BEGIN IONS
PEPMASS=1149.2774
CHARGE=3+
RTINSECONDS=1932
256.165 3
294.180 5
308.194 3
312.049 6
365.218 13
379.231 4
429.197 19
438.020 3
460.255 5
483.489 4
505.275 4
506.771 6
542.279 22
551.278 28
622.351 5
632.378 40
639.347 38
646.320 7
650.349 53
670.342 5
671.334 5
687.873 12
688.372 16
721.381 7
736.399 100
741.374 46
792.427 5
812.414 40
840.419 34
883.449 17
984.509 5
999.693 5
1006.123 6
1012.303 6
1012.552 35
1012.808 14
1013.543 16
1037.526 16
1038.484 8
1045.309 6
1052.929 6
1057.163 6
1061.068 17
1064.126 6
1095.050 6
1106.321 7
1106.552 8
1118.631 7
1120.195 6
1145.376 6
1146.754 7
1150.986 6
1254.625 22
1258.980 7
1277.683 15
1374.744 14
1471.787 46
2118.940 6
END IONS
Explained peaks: y2 = 294.18, y3 = 365.22, y6 = 632.38, y10 = 1012.55, y10^2 = 506.77, y13 = 1277.68, y13^2 = 639.35, y14 = 1374.74, y14^2 = 687.87, y15 = 1471.79, y15^2 = 736.40, y22^2 = 1061.07, b4 = 429.20, b5 = 542.28, b6 = 670.34, b7 = 741.37, b8 = 812.41, b9 = 883.45, b10 = 984.51, b13 = 1254.63, b11-H2O = 1037.53, internal PPL = 308.19, internal APPL = 379.23, internal PPPPA = 460.26, internal PPLAGD = 551.28, y14^2 isotope = 688.37
Best hit: [Formyl]-TLADLQAAATAQAAPPLAGDVPPPPAPPADPAVAFK
ID confidence: tentative
Precursor neutral mass: 3444.810 Da

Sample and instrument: organism=Caulobacter vibrioides NA1000. Recorded for this sample: strain: NA1000; material: cells; genotype: wild type; time: exponential phase; medium: PYE; extract: SCX fraction, IMAC phosphopeptide enrichment. Cleaved with trypsin. Recorded with HCD fragmentation (instrument: Q Exactive).